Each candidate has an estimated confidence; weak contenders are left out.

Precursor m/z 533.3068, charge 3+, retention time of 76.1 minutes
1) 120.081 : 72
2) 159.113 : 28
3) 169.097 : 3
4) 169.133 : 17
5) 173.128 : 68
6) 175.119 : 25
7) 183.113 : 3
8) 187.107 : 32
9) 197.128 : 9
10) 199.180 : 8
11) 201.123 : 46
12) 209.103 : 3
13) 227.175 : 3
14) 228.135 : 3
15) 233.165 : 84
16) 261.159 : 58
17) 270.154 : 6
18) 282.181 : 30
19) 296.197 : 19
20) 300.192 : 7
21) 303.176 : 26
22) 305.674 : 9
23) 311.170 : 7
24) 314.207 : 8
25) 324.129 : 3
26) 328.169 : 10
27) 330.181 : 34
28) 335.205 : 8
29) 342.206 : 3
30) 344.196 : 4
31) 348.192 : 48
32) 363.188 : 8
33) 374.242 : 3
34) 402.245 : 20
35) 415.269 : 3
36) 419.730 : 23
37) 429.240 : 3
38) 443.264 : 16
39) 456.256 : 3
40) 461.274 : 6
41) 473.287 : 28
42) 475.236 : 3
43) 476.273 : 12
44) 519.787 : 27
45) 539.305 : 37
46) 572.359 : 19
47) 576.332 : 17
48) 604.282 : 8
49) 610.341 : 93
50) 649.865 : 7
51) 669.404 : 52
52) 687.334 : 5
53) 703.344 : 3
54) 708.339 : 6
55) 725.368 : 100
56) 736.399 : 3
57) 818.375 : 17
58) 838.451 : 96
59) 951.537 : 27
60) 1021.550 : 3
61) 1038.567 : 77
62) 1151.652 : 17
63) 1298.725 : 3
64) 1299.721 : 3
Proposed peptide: VSIFLSILDAHVQR
Conf.: confident, 99%
Calculated mass: 1596.8988 Da
Bonds covered: 12 of 13
Source protein: Phosphatidylserine decarboxylase proenzyme (psd, P9WHQ5)
Peaks accounted for: 120.081 -> imm(F) | 159.113 -> a2 | 169.097 -> b2-H2O | 173.128 -> internal-SI-CO | 175.119 -> y1 | 183.113 -> internal-SI-H2O | 187.107 -> b2 | 199.180 -> internal-IL-CO | 201.123 -> internal-SI | 209.103 -> internal-AH | 227.175 -> internal-IL | 228.135 -> internal-VQ | 233.165 -> internal-IF-CO | 261.159 -> internal-IF | 270.154 -> y4^2 | 282.181 -> b3-H2O | 296.197 -> internal-LSI-H2O | 300.192 -> b3 | 303.176 -> y2 | 305.674 -> y5^2 | 314.207 -> internal-LSI | 324.129 -> internal-DAH | 330.181 -> internal-SIF-H2O | 342.206 -> internal-ILD | 348.192 -> internal-SIF | 363.188 -> y6^2 | 374.242 -> internal-IFL | 402.245 -> y3 | 419.730 -> y7^2 | 429.240 -> internal-SILD | 461.274 -> internal-SIFL | 476.273 -> y8^2 | 519.787 -> y9^2 | 539.305 -> y4 | 576.332 -> y10^2 | 610.341 -> y5 | 649.865 -> y11^2 | 708.339 -> y6-NH3 | 725.368 -> y6 | 838.451 -> y7 | 951.537 -> y8 | 1021.550 -> y9-NH3 | 1038.567 -> y9 | 1151.652 -> y10 | 1298.725 -> y11 | 1299.721 -> y11 isotope

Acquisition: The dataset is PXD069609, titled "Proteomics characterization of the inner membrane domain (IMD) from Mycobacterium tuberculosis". Sample from Mycobacterium tuberculosis TBR27. Enzymatic digestion was performed using trypsin. The instrument in this experiment was Q Exactive.